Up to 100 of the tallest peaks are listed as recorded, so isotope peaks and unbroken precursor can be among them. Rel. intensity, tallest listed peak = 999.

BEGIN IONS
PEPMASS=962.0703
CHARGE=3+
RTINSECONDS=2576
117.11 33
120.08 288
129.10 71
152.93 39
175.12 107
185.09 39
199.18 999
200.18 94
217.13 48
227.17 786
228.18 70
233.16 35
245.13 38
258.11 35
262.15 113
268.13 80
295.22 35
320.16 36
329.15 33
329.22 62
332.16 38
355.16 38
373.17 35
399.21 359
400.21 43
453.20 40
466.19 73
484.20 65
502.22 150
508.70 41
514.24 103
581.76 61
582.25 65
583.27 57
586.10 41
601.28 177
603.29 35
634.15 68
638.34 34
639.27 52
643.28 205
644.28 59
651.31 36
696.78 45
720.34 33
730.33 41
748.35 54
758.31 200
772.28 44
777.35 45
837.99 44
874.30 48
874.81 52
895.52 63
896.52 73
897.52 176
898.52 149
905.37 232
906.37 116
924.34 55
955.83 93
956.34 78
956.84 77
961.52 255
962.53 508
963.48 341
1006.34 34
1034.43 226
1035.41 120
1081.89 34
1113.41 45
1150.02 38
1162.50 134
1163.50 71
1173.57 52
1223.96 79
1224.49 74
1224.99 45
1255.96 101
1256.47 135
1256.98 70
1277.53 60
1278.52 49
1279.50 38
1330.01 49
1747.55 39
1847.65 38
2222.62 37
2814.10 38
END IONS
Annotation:
120.08 → Imm-F
175.12 → y1
185.09 → int PS
199.18 → a2
200.18 → a2 isotope
227.17 → b2
228.18 → b2 isotope
245.13 → y2-NH3
262.15 → y2
332.16 → int FPS
399.21 → y3
400.21 → y3 isotope
453.20 → y7++
502.22 → int PSTSE
508.70 → y8-H2O++
514.24 → y4
581.76 → y9++
582.25 → y9++ isotope
601.28 → int PSTSEV
639.27 → y10++
643.28 → y5
644.28 → y5 isotope
696.78 → y11++
758.31 → y6
772.28 → y12++
874.30 → y14++
874.81 → y14++ isotope
905.37 → y7
906.37 → y7 isotope
955.83 → y15++
956.34 → y15++ isotope
956.84 → y15++ 2nd isotope
1034.43 → y8
1113.41 → y18++
1162.50 → y9
1163.50 → y9 isotope
1255.96 → y21++
1256.47 → y21++ isotope
1256.98 → y21++ 2nd isotope
1277.53 → y10
Peptide candidates:
* IIFPSTSEVYGM[+15.9949]C[+47.9847]DDKEFDEDHSR (confidence 90%)
Chemical formula: C121H178N30O48S2
Theoretical neutral mass: 2883.1851 Da
Precursor error: +1.4 ppm
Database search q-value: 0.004
Observed mass: 2883.189 Da

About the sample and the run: Digestion enzyme: trypsin. Instrument: Q Exactive (fragmentation by HCD).